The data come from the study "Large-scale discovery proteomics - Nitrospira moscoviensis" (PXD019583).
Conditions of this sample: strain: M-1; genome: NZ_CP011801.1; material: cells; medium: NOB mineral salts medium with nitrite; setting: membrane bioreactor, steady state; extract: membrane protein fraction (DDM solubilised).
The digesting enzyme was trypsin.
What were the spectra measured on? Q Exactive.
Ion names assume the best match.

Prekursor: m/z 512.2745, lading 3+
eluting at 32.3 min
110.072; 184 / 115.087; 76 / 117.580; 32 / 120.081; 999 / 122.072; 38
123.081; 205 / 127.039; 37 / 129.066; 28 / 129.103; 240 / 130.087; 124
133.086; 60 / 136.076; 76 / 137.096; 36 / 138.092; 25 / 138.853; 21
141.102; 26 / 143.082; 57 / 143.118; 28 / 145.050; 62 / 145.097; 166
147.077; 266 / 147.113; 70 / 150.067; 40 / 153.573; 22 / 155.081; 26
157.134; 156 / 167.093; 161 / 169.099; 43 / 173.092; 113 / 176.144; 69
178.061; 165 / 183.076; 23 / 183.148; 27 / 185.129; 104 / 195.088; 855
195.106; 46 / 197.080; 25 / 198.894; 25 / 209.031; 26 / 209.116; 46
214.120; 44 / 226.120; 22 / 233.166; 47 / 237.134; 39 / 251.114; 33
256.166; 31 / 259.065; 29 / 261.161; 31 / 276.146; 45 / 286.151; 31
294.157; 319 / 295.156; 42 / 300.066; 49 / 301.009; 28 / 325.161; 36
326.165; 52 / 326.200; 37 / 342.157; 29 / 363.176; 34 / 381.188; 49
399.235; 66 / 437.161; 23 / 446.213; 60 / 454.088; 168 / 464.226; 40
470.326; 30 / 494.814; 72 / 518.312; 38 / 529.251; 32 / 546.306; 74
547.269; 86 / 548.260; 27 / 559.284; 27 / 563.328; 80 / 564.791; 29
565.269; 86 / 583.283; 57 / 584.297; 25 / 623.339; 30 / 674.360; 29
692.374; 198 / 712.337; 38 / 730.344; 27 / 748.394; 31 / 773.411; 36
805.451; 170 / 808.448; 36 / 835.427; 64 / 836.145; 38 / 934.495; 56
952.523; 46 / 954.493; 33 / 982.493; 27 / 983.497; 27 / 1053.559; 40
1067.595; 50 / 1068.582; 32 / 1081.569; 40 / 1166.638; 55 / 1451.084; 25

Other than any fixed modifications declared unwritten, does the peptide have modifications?
No, none.

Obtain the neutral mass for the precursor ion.
1533.802 Da, obtained as 3 × (m/z − 1.00728).

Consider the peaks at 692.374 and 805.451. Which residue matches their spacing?
Gap: 113.077 | Match: leucine or isoleucine (L/I) | Residue mass: 113.084

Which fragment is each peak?
y2 (147.077); y5 (563.328); y6 (692.374); y7 (805.451); y8 (952.523); y9 (1053.559); b2 (195.088); b3 (294.157); b4 (381.188); b6 (583.283); b7 (730.344); b10^2+ (564.791); y2-18 (129.066); y5-17 (546.306); y6-18 (674.360); b3-18 (276.146); b4-18 (363.176); b5-18 (464.226); b6-18 (565.269); b7-18 (712.337); a2 (167.093); LA-28 internal (157.134); LA internal (185.129); FL-28 internal (233.166); HV internal (237.134); FL internal (261.161); ER internal (286.151); LER internal (399.235); H immonium (110.072); F immonium (120.081)

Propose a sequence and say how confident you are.
GHVSTTFLERFLAG
Posterior probability: 99%

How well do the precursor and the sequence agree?
A theoretical m/z of 512.2719 puts the error at +5.0 ppm.

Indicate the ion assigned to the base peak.
The peak at m/z 120.081 is F immonium: the immonium ion of phenylalanine.